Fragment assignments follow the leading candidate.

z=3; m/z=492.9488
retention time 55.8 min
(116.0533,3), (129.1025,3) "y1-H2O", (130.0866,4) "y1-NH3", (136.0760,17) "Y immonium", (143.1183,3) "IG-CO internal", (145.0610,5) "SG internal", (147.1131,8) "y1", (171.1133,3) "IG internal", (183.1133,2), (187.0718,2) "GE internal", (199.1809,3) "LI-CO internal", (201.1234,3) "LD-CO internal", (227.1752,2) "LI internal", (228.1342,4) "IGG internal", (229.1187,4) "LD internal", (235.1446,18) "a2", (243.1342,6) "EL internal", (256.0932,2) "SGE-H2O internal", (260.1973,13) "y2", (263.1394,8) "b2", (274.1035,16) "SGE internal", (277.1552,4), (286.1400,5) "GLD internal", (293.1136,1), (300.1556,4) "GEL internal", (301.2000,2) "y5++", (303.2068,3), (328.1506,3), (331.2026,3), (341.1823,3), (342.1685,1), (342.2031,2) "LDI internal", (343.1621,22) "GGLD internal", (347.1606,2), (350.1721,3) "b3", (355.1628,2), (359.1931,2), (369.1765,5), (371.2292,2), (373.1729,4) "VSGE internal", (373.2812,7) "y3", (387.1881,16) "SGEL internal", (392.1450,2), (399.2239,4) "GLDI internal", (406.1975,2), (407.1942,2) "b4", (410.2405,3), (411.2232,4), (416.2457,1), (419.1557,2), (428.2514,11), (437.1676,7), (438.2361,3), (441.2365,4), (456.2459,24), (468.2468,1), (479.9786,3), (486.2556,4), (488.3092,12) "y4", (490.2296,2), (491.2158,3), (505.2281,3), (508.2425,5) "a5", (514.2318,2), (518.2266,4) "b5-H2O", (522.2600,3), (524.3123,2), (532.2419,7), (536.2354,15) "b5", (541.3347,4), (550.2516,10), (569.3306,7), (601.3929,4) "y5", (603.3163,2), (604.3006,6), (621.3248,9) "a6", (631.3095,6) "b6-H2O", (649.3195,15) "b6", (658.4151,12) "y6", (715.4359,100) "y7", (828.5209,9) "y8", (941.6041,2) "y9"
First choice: YVSGELIGGLDIIK - 99%
Chemical formula: C68H113N15O21
Share of listed intensity explained: 71%
Bond coverage: 12 of 13
Protein: Glutaredoxin-3 (GLRX3, O76003)
Protein positions: 204-217
Species: Homo sapiens
Observed mass: 1475.825 Da

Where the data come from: Taxon: Homo sapiens. Peptides were fragmented with HCD.